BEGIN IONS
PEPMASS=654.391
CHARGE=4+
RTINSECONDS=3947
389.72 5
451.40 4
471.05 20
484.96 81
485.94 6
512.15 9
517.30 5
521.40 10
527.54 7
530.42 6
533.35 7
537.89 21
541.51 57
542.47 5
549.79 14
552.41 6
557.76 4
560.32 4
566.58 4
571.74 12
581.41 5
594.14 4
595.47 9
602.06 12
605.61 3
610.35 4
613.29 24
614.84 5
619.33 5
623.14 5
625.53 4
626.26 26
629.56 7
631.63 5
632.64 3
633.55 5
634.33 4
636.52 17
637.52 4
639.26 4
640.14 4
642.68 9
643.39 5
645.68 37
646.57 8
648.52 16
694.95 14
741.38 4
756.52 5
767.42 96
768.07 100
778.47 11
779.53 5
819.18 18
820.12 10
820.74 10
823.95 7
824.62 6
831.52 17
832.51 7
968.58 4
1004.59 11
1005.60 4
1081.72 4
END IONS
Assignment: [TMTpro]-LDLNAHIPK[TMTpro]PEPETK[TMTpro] (confidence 0.99)
Matched intensity: 52% | Neutral mass: 2613.535 Da | Residues the ladder does not order: L1-D2, L3-A5, P8-K9, P10-E11
Peak annotations: y1 = 451.40, y2 = 552.41, y4 = 778.47, y6 = 1004.59, y8^2 = 767.42, y8^3 = 512.15, y9^3 = 549.79, y10^3 = 595.47, y13^3 = 694.95, b2 = 533.35, b5 = 831.52, b6 = 968.58, b6^2 = 484.96, b7 = 1081.72, b7^2 = 541.51, b9^3 = 537.89, b12^3 = 645.68, b11^3 or y11-H2O^3 = 613.29, y4+i = 779.53, b5+i = 832.51, y6+i = 1005.60

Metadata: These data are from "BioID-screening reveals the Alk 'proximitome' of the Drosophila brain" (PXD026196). Species: Drosophila melanogaster. The study maps proteins in proximity to the receptor tyrosine kinase Alk in the Drosophila larval brain by in vivo proximity labelling with BirA*, TurboID and miniTurbo fused to endogenous Alk via CRISPR/Cas9 knock-in. Biotinylated proteins were enriched on streptavidin and quantified by multiplexed TMTpro LC-MS/MS against control brains. Conditions of this sample: material: larval brain; extract: streptavidin pull-down of biotinylated proteins. The protein sample was treated with trypsin for digestion. Run on Orbitrap Fusion Lumos, fragmented with CID. Fragments were measured at unit resolution, so match them within 0.5 m/z.